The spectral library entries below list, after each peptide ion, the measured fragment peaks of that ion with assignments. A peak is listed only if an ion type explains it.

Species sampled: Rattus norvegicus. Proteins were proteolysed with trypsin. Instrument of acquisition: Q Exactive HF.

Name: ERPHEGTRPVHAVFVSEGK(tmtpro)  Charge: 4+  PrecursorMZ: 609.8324
110.071 ... 16 "immonium H",
120.081 ... 18 "immonium F",
187.108 ... 1 "int. VS",
189.087 ... 4 "int. SE-CO",
217.082 ... 4 "int. SE",
219.149 ... 5 "int. VF-CO",
226.163 ... 3 "y1 2+",
247.144 ... 2 "int. VF",
269.124 ... 4 "b2-NH3",
286.151 ... 4 "b2",
305.214 ... 3 "cleaved tag",
451.320 ... 9 "y1",
508.341 ... 44 "y2",
520.262 ... 2 "b4",
619.372 ... 5 "y3-H2O",
637.384 ... 14 "y3",
706.406 ... 3 "y4-H2O",
724.416 ... 37 "y4",
823.484 ... 6 "y5",
963.475 ... 2 "b8",
970.552 ... 3 "y6",
1131.601 ... 8 "a10",
1142.573 ... 3 "b10-NH3",
1159.595 ... 33 "b10",
1268.659 ... 35 "a11",
1278.642 ... 2 "b11-H2O",
1279.631 ... 4 "b11-NH3",
1296.655 ... 100 "b11",
1339.696 ... 23 "a12",
1350.669 ... 8 "b12-NH3",
1367.692 ... 94 "b12",
1438.765 ... 49 "a13",
1449.737 ... 5 "b13-NH3",
1466.760 ... 61 "b13",
1585.833 ... 30 "a14",
1595.811 ... 4 "b14-H2O",
1613.828 ... 40 "b14",
1684.901 ... 13 "a15",
1712.896 ... 6 "b15",
1771.934 ... 3 "a16",
1781.918 ... 11 "b16-H2O",
1799.929 ... 3 "b16"
Confidence: confident